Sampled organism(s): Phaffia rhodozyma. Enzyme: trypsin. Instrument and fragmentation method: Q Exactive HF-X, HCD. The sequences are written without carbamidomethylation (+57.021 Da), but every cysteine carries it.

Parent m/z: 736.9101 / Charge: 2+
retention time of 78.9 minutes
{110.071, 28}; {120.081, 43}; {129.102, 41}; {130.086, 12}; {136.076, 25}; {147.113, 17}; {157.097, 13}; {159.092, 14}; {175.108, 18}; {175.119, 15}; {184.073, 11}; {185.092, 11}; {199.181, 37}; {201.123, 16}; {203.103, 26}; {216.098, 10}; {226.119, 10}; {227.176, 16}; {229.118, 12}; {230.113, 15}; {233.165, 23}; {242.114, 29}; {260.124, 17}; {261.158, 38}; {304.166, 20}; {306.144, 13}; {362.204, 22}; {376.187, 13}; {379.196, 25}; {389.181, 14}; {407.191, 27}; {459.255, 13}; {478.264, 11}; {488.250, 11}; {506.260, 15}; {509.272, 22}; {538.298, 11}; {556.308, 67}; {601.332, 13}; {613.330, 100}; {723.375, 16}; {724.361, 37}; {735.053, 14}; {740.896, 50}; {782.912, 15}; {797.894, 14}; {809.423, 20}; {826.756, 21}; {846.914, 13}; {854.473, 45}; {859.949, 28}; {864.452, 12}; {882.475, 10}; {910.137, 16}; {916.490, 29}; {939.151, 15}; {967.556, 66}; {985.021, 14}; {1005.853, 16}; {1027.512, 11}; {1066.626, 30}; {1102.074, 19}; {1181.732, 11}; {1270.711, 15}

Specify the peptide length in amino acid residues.
Its length is 15 residues.

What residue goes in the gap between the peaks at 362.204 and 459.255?
Spacing 97.051 -> proline (P), residue mass 97.053.

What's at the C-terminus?
K = lysine.

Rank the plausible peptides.
TTGFVLIQGPPGTGK (99%)

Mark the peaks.
613.330 = y7+; 556.308 = y6+; 967.556 = y10+; 854.473 = y9+; 120.081 = imm(F); 129.102 = y1-H2O+; 724.361 = y8-NH3+; 199.181 = LI-CO internal; 1066.626 = y11+; 242.114 = b3-H2O+; 407.191 = b4+; 203.103 = b2+; 379.196 = a4+; 362.204 = y4+; 304.166 = GFV internal; 175.108 = a2+; 260.124 = b3+; 147.113 = y1+; 723.375 = y8-H2O+; 227.176 = LI internal; 506.260 = b5+; 1270.711 = y13+; 389.181 = b4-H2O+; 306.144 = TGF internal; 601.332 = b6-H2O+; 459.255 = y5+; 130.086 = y1-NH3+; 185.092 = b2-H2O+; 488.250 = b5-H2O+; 478.264 = a5+; 538.298 = y6-H2O+; 216.098 = GTG internal

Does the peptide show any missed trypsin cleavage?
Count: 0.